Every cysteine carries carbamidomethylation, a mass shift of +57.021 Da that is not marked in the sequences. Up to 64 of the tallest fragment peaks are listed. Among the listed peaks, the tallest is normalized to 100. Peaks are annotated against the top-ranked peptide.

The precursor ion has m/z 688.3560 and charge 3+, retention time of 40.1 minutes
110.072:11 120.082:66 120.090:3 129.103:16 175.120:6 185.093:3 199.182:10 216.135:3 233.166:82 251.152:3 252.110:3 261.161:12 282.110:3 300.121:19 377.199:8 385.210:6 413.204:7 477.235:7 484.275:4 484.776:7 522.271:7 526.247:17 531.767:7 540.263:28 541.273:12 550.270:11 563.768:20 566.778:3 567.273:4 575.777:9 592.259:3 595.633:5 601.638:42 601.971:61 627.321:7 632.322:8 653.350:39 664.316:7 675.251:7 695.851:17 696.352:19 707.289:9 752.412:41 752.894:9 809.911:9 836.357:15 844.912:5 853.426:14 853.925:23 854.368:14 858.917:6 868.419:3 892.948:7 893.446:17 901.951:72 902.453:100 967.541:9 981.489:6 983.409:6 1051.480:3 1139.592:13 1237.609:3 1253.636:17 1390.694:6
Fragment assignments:
| m/z | ion |
|---|---|
| 175.120 | y1 +R |
| 377.199 | y3 +MA |
| 540.263 | y4 +Y |
| 653.350 | y5 +I |
| 752.412 | y6 +V |
| 967.541 | y8 +SK |
| 484.275 | y8++ |
| 1139.592 | y10 +GD |
| 1253.636 | y11 +N |
| 627.321 | y11++ |
| 1390.694 | y12 +H |
| 695.851 | y12++ |
| 809.911 | y14++ +DL |
| 853.426 | y15++ +S |
| 901.951 | y16++ +P |
| 601.638 | y16+++ |
| 261.161 | b2 +FL |
| 981.489 | b9 |
| 844.912 | y15-NH3++ |
| 892.948 | y16-H2O++ |
| 233.166 | a2 |
| 185.093 | int PS |
| 216.135 | int SK |
| 251.152 | int LH |
| 252.110 | int HN |
| 282.110 | int PSD-H2O |
| 300.121 | int PSD |
| 413.204 | int LPSD |
| 110.072 | imm H |
| 120.082 | imm F |
| 601.971 | y16+++ 13C |
| 696.352 | y12++ 13C |
| 853.925 | y15++ 13C |
| 902.453 | y16++ 13C |
Peptide: FLPSDLHNGDSKVIYMAR (prob. 0.99)
Chemical formula: C92H143N25O27S; Theoretical neutral mass: 2062.0306 Da; Error: +7.5 ppm; Intensity explained: 75%; From protein: Sulfotransferase 4A1 (SULT4A1, Q9BR01)

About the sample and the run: Organism of origin: Homo sapiens. Proteolysis: trypsin. Tandem mass spectra were obtained by HCD.